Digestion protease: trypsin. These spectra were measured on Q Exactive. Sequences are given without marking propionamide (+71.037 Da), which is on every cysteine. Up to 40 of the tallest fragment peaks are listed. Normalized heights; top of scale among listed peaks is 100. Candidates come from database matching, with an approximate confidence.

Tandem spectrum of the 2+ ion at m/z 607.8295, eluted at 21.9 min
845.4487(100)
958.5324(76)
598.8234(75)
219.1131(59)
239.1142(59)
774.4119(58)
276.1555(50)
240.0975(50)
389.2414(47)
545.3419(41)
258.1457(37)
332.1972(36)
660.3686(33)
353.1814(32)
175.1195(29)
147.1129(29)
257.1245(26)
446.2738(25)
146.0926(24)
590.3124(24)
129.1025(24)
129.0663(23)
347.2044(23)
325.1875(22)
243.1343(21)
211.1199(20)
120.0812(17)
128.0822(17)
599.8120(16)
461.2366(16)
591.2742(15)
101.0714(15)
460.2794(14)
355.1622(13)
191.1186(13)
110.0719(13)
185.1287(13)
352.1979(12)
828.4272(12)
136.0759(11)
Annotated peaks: {"175.1195": "y1", "347.2044": "y3", "446.2738": "y4", "545.3419": "y5", "660.3686": "y6", "774.4119": "y7", "845.4487": "y8", "958.5324": "y9", "257.1245": "b2", "828.4272": "y8-NH3", "239.1142": "b2-H2O", "240.0975": "b2-NH3", "352.1979": "b3-H2O", "353.1814": "b3-NH3", "101.0714": "a1", "598.8234": "precursor-H2O(2+)", "185.1287": "internal IA"}
Top candidate: QQIANDVVTAR
Est. probability: 0.99
Other possibilities: nothing close
PTMs: none | Molecular formula: C50H87N17O18 | Monoisotopic mass: 1213.6415 Da | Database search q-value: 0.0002 | Measured neutral mass: 1213.644 Da